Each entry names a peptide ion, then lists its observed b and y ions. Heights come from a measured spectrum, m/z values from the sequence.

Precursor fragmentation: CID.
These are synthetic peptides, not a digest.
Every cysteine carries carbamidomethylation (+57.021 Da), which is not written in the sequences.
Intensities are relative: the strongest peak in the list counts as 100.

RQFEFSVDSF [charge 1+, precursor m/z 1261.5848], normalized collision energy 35
[432.235,1] "b3"|[467.214,1] "y4"|[554.246,1] "y5"|
[561.278,5] "b4"|[701.314,1] "y6"|[708.346,1] "b5"|
[795.378,1] "b6"|[830.357,1] "y7"|[894.447,3] "b7"|
[977.425,1] "y8"|[1009.474,100] "b8"|[1096.506,4] "b9"|
[1105.484,1] "y9"

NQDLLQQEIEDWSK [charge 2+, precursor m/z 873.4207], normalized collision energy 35
[243.109,1] "b2"|[358.136,22] "b3"|[420.224,18] "y3"|
[471.220,26] "b4"|[517.743,2] "y8²⁺"|[535.251,45] "y4"|
[584.304,36] "b5"|[638.314,1] "y10²⁺"|[664.294,60] "y5"|
[712.362,21] "b6"|[752.370,2] "y12²⁺"|[777.378,40] "y6"|
[816.399,11] "y13²⁺"|[840.421,20] "b7"|[906.420,41] "y7"|
[969.464,17] "b8"|[1034.479,67] "y8"|[1082.548,29] "b9"|
[1162.537,100] "y9"|[1211.590,26] "b10"|[1275.622,75] "y10"|
[1326.617,24] "b11"|[1388.706,22] "y11"|[1503.733,43] "y12"|
[1512.697,18] "b12"|[1599.729,7] "b13"

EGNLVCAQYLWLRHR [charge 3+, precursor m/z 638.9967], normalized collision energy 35
[187.071,1] "b2"|[291.185,1] "y4²⁺"|[301.114,2] "b3"|
[312.178,1] "y2"|[384.225,2] "y5²⁺"|[414.198,2] "b4"|
[440.767,1] "y6²⁺"|[468.279,2] "y3"|[513.267,2] "b5"|
[522.299,2] "y7²⁺"|[581.363,1] "y4"|[586.328,2] "y8²⁺"|
[621.846,12] "y9²⁺"|[673.297,1] "b6"|[701.862,100] "y10²⁺"|
[744.334,1] "b7"|[751.396,55] "y11²⁺"|[767.442,1] "y5"|
[802.406,1] "b13²⁺"|[807.938,5] "y12²⁺"|[864.959,2] "y13²⁺"|
[872.393,1] "b8"|[880.526,1] "y6"|[893.470,1] "y14²⁺"|
[1035.456,1] "b9"|[1043.590,1] "y7"|[1148.541,1] "b10"

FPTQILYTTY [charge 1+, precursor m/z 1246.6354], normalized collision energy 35
[346.176,1] "b3"|[384.177,1] "y3"|[474.235,12] "b4"|
[547.240,1] "y4"|[587.319,39] "b5"|[660.324,2] "y5"|
[700.403,62] "b6"|[773.408,4] "y6"|[863.466,100] "b7"|
[901.467,7] "y7"|[964.514,36] "b8"|[1002.514,5] "y8"|
[1065.562,34] "b9"|[1099.567,3] "y9"

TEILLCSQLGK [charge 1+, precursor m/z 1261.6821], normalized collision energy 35
[445.277,9] "y4"|[457.266,18] "b4"|[532.309,51] "y5"|
[570.350,23] "b5"|[692.340,100] "y6"|[730.380,18] "b6"|
[805.424,71] "y7"|[817.412,11] "b7"|[918.508,48] "y8"|
[945.471,50] "b8"|[1031.592,74] "y9"|[1058.555,66] "b9"|
[1115.577,20] "b10"|[1160.634,5] "y10"

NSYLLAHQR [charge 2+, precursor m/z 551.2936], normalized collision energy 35
[175.119,5] "y1"|[202.082,6] "b2"|[256.140,1] "y4²⁺"|
[303.178,30] "y2"|[312.682,2] "y5²⁺"|[365.146,63] "b3"|
[369.224,5] "y6²⁺"|[400.208,1] "b7²⁺"|[440.236,54] "y3"|
[450.756,46] "y7²⁺"|[464.238,1] "b8²⁺"|[478.230,31] "b4"|
[494.272,27] "y8²⁺"|[511.274,100] "y4"|[591.314,8] "b5"|
[624.358,95] "y5"|[662.351,6] "b6"|[737.442,71] "y6"|
[799.410,23] "b7"|[900.505,24] "y7"|[927.468,10] "b8"|
[987.537,1] "y8"